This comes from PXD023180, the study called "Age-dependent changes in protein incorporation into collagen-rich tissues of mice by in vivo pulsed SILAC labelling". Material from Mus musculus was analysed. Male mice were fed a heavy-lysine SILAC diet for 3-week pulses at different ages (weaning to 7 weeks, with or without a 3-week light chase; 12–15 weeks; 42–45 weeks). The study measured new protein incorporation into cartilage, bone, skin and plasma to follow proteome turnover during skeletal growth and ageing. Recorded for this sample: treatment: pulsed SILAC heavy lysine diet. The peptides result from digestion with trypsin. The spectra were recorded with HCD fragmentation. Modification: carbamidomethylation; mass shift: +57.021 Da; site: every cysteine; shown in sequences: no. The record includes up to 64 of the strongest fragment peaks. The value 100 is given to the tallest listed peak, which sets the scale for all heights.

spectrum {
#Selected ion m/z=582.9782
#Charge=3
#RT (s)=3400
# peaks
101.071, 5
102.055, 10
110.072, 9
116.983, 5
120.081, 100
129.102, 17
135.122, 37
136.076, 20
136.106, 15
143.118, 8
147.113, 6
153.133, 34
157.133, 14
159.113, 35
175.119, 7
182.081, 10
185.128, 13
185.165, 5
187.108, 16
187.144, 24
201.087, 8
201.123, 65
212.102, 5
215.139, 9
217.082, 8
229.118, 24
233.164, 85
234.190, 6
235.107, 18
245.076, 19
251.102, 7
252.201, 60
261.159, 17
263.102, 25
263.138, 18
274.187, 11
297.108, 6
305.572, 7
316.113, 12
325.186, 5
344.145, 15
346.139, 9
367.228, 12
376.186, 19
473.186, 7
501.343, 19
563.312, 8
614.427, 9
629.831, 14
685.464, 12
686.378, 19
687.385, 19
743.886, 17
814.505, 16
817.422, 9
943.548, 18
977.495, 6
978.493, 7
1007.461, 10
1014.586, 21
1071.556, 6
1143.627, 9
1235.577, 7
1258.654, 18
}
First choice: IFDIDEAEEAIK[Label:13C(6)]DVK[Label:13C(6)] (99%)
PTMs: a heavy SILAC label on K12 and a heavy SILAC label on K15 | Elemental formula: C65[13C]12H123N17O28 | Monoisotopic mass: 1745.9126 Da | Precursor error: +0.1 ppm | Share of listed intensity explained: 73% | Bonds covered: 14 of 14 | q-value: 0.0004 | Organism: Mus musculus | Order not fixed by the main ion series: none
Fragment ions:
Imm-E 102.055
Imm-F 120.081
y1-H2O 135.122
y1-NH3 136.106
y1 153.133
int AI-CO 157.133
int AI 185.128
int EA 201.087
int DI-CO 201.123
int DE-CO 217.082
int DI 229.118
a2 233.164
y2-H2O 234.190
int FD-CO 235.107
int DE 245.076
y2 252.201
b2 261.159
int FD 263.102
int DEA 316.113
int DID 344.145
y3 367.228
b3 376.186
int DIDE 473.186
y4 501.343
y10-H2O 2+ 563.312
y5 614.427
y11 2+ 629.831
y6 685.464
y12 2+ 686.378
y13 2+ 743.886
y7 814.505
y14 2+ 817.422
y8 943.548
y9 1014.586
y10 1143.627
y11 1258.654